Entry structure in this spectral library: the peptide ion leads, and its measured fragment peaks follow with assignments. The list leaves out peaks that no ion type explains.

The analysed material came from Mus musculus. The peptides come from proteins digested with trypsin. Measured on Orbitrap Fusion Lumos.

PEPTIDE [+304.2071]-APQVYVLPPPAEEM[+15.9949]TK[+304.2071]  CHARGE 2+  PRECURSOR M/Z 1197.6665
(226.118, 11) int. PQ
(305.214, 14) whole tag
(325.187, 14) int. PQV
(348.256, 20) a1
(376.251, 100) b1
(451.319, 13) y1
(488.250, 9) int. PQVY
(492.245, 4) int. PPPAE
(552.367, 9) y2
(573.368, 5) a3
(587.319, 8) int. PQVYV
(601.363, 23) b3
(621.289, 3) int. PPPAEE
(635.404, 10) y3-CH4SO
(672.435, 9) a4
(699.404, 3) y3
(700.429, 30) b4
(764.445, 6) y4-CH4SO
(828.444, 4) y4
(835.499, 8) a5
(863.494, 37) b5
(893.487, 3) y5-CH4SO
(934.569, 6) a6
(962.562, 41) b6
(1047.652, 3) a7
(1061.579, 13) y7-CH4SO
(1075.646, 29) b7
(1125.575, 7) y7
(1158.630, 30) y8-CH4SO
(1222.631, 13) y8
(1255.684, 68) y9-CH4SO
(1301.675, 3) y9-H2O
(1319.683, 36) y9
(1368.770, 5) y10-CH4SO
Match confidence: 99%

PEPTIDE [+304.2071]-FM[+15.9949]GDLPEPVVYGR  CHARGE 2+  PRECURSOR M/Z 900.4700
(136.075, 7) imm. Y
(158.092, 4) y1-NH3
(169.133, 6) int. PV-CO
(175.118, 12) y1
(197.128, 7) int. PV
(227.102, 7) int. PE
(232.140, 6) y2
(296.196, 7) int. PVV
(305.214, 14) whole tag
(395.203, 8) y3
(423.223, 5) int. PEPV
(424.287, 52) a1
(452.282, 24) b1
(494.272, 5) y4
(673.366, 6) y6-NH3
(690.393, 60) y6
(707.368, 33) b4-CH4SO
(771.366, 14) b4
(820.451, 16) b5-CH4SO
(884.450, 14) b5
(916.487, 32) y8
(1029.571, 100) y9
(1046.546, 14) b7-CH4SO
(1110.545, 9) b7
(1201.618, 14) y11
(1284.656, 17) y12-CH4SO
Match confidence: 99%

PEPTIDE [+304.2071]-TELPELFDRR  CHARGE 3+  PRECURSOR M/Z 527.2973
(120.081, 14) imm. F
(175.119, 40) y1
(227.102, 10) int. PE
(305.215, 9) whole tag
(314.193, 8) y2-NH3
(331.220, 100) y2
(340.186, 10) int. ELP
(353.703, 22) y5(2+)
(406.261, 9) b1
(458.237, 9) y7-NH3(2+)
(523.294, 24) y8(2+)
(535.305, 54) b2
(576.290, 10) y4-NH3
(648.388, 36) b3
(689.375, 10) y5-NH3
(874.484, 14) b5
(915.469, 26) y7-NH3
(932.495, 24) y7
(1249.661, 10) b8
Match confidence: 99%

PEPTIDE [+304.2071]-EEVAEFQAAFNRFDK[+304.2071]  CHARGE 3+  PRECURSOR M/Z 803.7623
(120.081, 33) imm. F
(305.214, 46) whole tag
(434.257, 41) b1
(451.320, 100) y1
(563.300, 52) b2
(566.344, 13) y2
(634.374, 13) a3
(662.369, 52) b3
(713.415, 22) y3
(733.406, 42) b4
(862.449, 67) b5
(979.986, 20) b14(2+)
(1009.515, 19) b6
(1137.572, 13) b7
(1201.662, 16) y7
(1272.703, 22) y8
(1400.756, 14) y9
(1547.832, 25) y10
(1747.902, 13) y12
Match confidence: 99%

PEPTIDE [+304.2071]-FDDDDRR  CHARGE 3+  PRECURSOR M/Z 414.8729
(112.087, 15) imm. R-NH3
(120.081, 58) imm. F
(175.119, 82) y1
(305.214, 27) whole tag
(313.209, 11) y2-H2O
(314.193, 26) y2-NH3
(331.219, 91) y2
(424.287, 8) a1
(429.220, 30) y3-NH3
(446.246, 100) y3
(452.282, 15) b1
(543.264, 8) y4-H2O
(561.273, 29) y4
(567.310, 10) b2
(659.275, 10) y5-NH3
(676.301, 20) y5
(682.335, 6) b3
(774.302, 17) y6-NH3
Match confidence: 99%